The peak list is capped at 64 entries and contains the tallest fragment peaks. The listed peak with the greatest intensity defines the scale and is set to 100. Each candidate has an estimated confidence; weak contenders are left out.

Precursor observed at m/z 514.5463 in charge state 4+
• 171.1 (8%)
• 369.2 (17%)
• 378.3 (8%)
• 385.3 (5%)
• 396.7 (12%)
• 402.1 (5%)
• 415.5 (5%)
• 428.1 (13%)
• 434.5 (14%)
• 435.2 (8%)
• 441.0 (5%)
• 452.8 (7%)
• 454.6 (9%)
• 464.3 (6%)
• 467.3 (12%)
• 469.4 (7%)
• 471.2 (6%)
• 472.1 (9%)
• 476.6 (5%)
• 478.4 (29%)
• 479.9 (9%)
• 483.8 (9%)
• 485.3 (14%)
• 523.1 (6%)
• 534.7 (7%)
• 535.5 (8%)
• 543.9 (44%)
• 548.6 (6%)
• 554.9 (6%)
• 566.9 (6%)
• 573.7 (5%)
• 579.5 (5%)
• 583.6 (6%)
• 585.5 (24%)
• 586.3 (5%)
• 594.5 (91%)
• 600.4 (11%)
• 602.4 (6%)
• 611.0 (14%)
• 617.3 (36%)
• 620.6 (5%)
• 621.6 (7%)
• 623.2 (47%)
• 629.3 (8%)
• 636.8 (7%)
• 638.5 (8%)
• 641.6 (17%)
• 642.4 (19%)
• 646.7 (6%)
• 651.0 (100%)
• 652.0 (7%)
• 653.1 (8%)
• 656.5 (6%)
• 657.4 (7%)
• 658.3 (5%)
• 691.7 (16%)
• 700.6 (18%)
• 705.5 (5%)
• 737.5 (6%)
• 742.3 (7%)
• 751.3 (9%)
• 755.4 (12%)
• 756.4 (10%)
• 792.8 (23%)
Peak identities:
478.4 → y8^2
543.9 → y9^2
594.5 → y10^2
396.7 → y10^3
651.0 → y11^2
700.6 → y12^2
751.3 → y13^2
629.3 → y17^3
171.1 → b2
656.5 → b7
755.4 → b8
485.3 → b10^2
737.5 → b8-H2O
623.2 → y5-NH3 or y17-H2O^3
Best candidate: VALGITTVLTMTTINTHLR 0.99
Mods: none
Molecular formula: C90H159N25O27S
Calculated mass: 2054.1558 Da
Matched intensity: 46%
Bonds covered: 7 of 18
Measured neutral mass: 2054.156 Da
Order not shown by the fragments: V1-A2, L3-T6, T12-R19

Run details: Organisms in this study: Mus musculus and Rattus norvegicus. Recorded for this sample: material: brain membrane fraction; treatment: affinity purification with anti-GBRA1; method: Orbitrap Elite, CID top10. Cleaved with trypsin. Fragment masses are of low resolution, good to about 0.5 m/z.